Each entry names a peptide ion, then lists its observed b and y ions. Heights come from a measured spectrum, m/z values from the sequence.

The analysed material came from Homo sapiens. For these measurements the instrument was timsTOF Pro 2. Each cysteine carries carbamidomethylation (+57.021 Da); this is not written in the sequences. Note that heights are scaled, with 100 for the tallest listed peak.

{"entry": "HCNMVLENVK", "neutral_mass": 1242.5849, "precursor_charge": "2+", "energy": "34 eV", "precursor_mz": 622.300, "mz_values": [298.097, 360.224, 412.140, 489.267, 543.180, 602.351, 642.249, 701.419, 755.333, 832.460, 884.375, 946.503, 998.418, 1097.487, 1106.533], "intensity_values": [34, 55, 59, 65, 49, 44, 71, 41, 58, 27, 100, 67, 42, 32, 13], "ann": ["b2", "y3", "b3", "y4", "b4", "y5", "b5", "y6", "b6", "y7", "b7", "y8", "b8", "b9", "y9"]}

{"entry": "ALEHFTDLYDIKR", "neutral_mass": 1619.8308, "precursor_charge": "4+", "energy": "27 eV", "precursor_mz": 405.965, "mz_values": [303.214, 416.298, 531.325, 694.388, 807.472, 814.373, 922.499, 927.457, 1023.547], "intensity_values": [100, 86, 61, 60, 64, 86, 25, 64, 35], "ann": ["y2", "y3", "y4", "y5", "y6", "b7", "y7", "b8", "y8"]}

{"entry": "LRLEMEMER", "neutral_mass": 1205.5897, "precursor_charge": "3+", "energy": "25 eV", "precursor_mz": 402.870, "mz_values": [435.202, 512.319, 547.260, 564.245, 643.360, 695.285, 772.402, 824.328], "intensity_values": [32, 97, 51, 25, 40, 100, 37, 47], "ann": ["y3", "b4", "y8(2+)", "y4", "b5", "y5", "b6", "y6"]}

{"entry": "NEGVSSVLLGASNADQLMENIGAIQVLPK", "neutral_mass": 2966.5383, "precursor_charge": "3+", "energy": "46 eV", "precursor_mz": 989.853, "mz_values": [244.166, 357.250, 456.318, 574.247, 584.377, 673.315, 697.461, 768.498, 786.399, 825.519, 870.472, 899.483, 927.493, 938.603, 1027.542, 1052.646, 1091.580, 1181.689, 1299.654], "intensity_values": [48, 81, 19, 100, 46, 72, 46, 44, 75, 74, 68, 55, 56, 56, 48, 83, 64, 64, 42], "ann": ["y2", "y3", "y4", "b6", "y5", "b7", "y6", "y7", "b8", "y8", "y16(2+)", "b9", "y17(2+)", "y9", "b11", "y10", "y21(2+)", "y11", "b14"]}

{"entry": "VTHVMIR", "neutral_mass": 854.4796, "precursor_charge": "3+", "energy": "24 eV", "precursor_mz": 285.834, "mz_values": [288.203, 328.189, 338.182, 419.243, 518.312, 655.371], "intensity_values": [13, 17, 13, 16, 100, 22], "ann": ["y2", "y5(2+)", "b3", "y3", "y4", "y5"]}

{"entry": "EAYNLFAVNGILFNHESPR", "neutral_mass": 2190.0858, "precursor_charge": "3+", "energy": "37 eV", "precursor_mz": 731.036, "mz_values": [201.087, 272.172, 313.156, 359.204, 364.150, 370.178, 478.193, 488.246, 500.254, 556.796, 585.307, 591.277, 625.305, 642.328, 691.862, 727.381, 738.346, 739.348, 800.915, 809.383, 852.431, 857.457, 886.417, 908.451, 914.479, 996.010, 999.501, 1079.516, 1112.585, 1169.606, 1283.649, 1382.718, 1453.755], "intensity_values": [44, 43, 45, 22, 22, 40, 25, 22, 42, 43, 38, 35, 32, 48, 38, 71, 31, 48, 100, 13, 39, 30, 47, 25, 29, 26, 78, 16, 17, 27, 38, 25, 22], "ann": ["b2", "y2", "y5(2+)", "y3", "b3", "y6(2+)", "b4", "y4", "y8(2+)", "y9(2+)", "y10(2+)", "b5", "y5", "y11(2+)", "y12(2+)", "y13(2+)", "b6", "y6", "y14(2+)", "b7", "b15(2+)", "y15(2+)", "y7", "b8", "y16(2+)", "y17(2+)", "y8", "b10", "y9", "y10", "y11", "y12", "y13"]}

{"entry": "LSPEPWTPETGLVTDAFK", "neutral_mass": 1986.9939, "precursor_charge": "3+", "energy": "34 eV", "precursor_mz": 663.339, "mz_values": [298.176, 365.218, 427.219, 476.261, 480.245, 524.271, 581.293, 589.309, 639.832, 680.361, 710.351, 781.398, 793.445, 811.398, 850.467, 894.446, 951.515, 1037.494, 1080.557, 1177.610, 1195.563, 1278.658], "intensity_values": [44, 58, 47, 54, 73, 40, 100, 81, 71, 88, 60, 54, 37, 33, 54, 37, 49, 30, 34, 56, 30, 23], "ann": ["b3", "y3", "b4", "y9(2+)", "y4", "b5", "y5", "y11(2+)", "y12(2+)", "y6", "b6", "y14(2+)", "y7", "b7", "y8", "y16(2+)", "y9", "b9", "y10", "y11", "b11", "y12"]}

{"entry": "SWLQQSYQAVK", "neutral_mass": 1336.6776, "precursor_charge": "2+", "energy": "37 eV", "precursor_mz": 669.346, "mz_values": [274.119, 387.203, 445.277, 608.340, 643.320, 695.372, 730.352, 823.431, 951.489, 1021.474, 1064.573, 1092.511], "intensity_values": [82, 53, 78, 54, 73, 81, 50, 98, 100, 38, 87, 32], "ann": ["b2", "b3", "y4", "y5", "b5", "y6", "b6", "y7", "y8", "b8", "y9", "b9"]}

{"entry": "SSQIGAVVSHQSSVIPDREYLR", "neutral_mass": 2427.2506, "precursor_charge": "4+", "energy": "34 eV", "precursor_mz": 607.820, "mz_values": [591.299, 731.886, 800.416, 843.932, 846.931, 893.466, 948.490, 966.500, 1007.029, 1061.574], "intensity_values": [100, 71, 51, 32, 7, 83, 35, 75, 63, 43], "ann": ["b12(2+)", "y12(2+)", "y13(2+)", "y14(2+)", "b17(2+)", "y15(2+)", "y7", "b10", "y18(2+)", "y8"]}

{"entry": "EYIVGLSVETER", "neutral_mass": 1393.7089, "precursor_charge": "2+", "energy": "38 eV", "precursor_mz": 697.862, "mz_values": [293.113, 405.209, 406.197, 505.266, 534.252, 562.287, 633.320, 675.371, 720.352, 762.403, 833.436, 890.458, 989.526, 990.514, 1102.610, 1265.674], "intensity_values": [34, 14, 51, 13, 29, 27, 97, 25, 64, 14, 51, 100, 71, 48, 18, 2], "ann": ["b2", "y3", "b3", "b4", "y4", "b5", "y5", "b6", "y6", "b7", "y7", "y8", "y9", "b9", "y10", "y11"]}

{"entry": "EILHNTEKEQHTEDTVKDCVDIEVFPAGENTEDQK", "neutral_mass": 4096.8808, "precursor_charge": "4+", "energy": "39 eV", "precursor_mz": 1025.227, "mz_values": [544.746, 618.281, 620.289, 730.860, 734.332, 863.374, 920.396, 991.433, 1088.485, 1235.554, 1382.640, 1463.665], "intensity_values": [100, 76, 55, 50, 83, 52, 88, 63, 66, 39, 28, 37], "ann": ["y10(2+)", "y11(2+)", "y5", "b12(2+)", "y6", "y7", "y8", "y9", "y10", "y11", "b23(2+)", "y13"]}